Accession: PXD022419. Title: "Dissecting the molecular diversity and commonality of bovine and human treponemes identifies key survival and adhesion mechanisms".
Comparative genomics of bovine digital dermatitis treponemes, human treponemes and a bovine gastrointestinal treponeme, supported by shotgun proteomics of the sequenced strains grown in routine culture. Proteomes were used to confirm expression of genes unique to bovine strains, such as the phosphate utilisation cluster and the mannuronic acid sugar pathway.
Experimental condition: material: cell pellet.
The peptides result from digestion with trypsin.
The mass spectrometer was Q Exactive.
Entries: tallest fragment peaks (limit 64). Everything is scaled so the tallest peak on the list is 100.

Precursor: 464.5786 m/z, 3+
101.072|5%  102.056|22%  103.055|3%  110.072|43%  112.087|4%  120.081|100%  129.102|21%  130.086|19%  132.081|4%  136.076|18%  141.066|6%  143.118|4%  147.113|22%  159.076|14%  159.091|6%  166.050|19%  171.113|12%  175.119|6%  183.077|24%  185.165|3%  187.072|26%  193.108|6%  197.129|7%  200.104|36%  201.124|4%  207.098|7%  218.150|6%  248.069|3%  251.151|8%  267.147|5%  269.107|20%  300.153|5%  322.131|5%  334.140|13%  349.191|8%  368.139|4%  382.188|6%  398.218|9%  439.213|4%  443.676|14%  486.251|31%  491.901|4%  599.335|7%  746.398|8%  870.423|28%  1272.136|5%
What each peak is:
Q immonium	101.07
E immonium	102.06
H immonium	110.07
F immonium	120.08
y1-H2O	129.10
y1-NH3	130.09
internal LG-CO	143.12
y1	147.11
internal GE-CO	159.08
internal LG	171.11
b2-NH3	183.08
internal GE	187.07
b2	200.10
y2-NH3	201.12
y2	218.15
internal IH	251.15
internal HM	269.11
internal GEF	334.14
y3	349.19
internal FIH	398.22
y4	486.25
y5	599.34
y6	746.40
Top candidate: AQLGEFFIHMAK
Match confidence: 99%
Modified residues: none
Molecular formula: C65H98N16O16S
Error: +5.2 ppm
Intensity explained: 73%
Backbone bonds with an ion: 7 of 11
Stretches of unproven order: A1-Q2, L3-F6